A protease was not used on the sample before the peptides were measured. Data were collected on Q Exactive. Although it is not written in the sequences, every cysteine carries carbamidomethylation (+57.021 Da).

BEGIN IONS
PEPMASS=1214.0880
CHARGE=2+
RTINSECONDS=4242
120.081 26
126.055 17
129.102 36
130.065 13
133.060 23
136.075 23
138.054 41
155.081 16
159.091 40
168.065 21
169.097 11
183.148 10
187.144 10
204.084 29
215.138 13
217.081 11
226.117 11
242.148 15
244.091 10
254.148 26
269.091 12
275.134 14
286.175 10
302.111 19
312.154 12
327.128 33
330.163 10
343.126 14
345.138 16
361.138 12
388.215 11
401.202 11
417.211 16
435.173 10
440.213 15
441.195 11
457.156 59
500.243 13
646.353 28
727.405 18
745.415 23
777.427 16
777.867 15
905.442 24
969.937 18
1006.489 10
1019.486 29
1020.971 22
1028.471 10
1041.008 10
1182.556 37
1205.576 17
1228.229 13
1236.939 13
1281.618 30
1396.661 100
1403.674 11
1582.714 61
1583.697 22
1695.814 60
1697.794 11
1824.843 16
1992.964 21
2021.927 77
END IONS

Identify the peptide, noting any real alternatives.
- PGVYTKVCNYVDWIQDTIAAN: 0.99

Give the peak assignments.
1396.661 b12, 2021.927 b17-H2O, 1582.714 b13, 1695.814 b14, 159.091 imm(W), 1182.556 b10, 327.128 internal-QDT-H2O, 1281.618 b11, 1019.486 b9, 646.353 b6, 254.148 b3, 905.442 b8, 136.075 imm(Y), 745.415 b7, 133.060 y1, 1992.964 y17-H2O, 302.111 internal-DW, 969.937 b16 2+, 727.405 b7-H2O, 1205.576 parent-NH3 2+, 417.211 b4, 345.138 internal-QDT, 155.081 b2, 242.148 internal-IQ, 275.134 y3, 215.138 internal-TI, 500.243 b5-H2O, 312.154 internal-DTI-H2O, 388.215 y4, 217.081 internal-DT, 401.202 internal-DTIA, 330.163 internal-DTI, 286.175 internal-TIA, 244.091 internal-QD, 187.144 internal-TI-CO

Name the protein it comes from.
Trypsin-5 (Try5, Q9QUK9), residues 226 to 246 (not unique: other genes encoding it, 4).

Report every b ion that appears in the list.
b2, b3, b4, b6, b7, b8, b9, b10, b11, b12, b13, b14 and b16.

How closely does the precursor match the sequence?
The calculated m/z equals 1214.0861; accordingly, the error equals +1.6 ppm.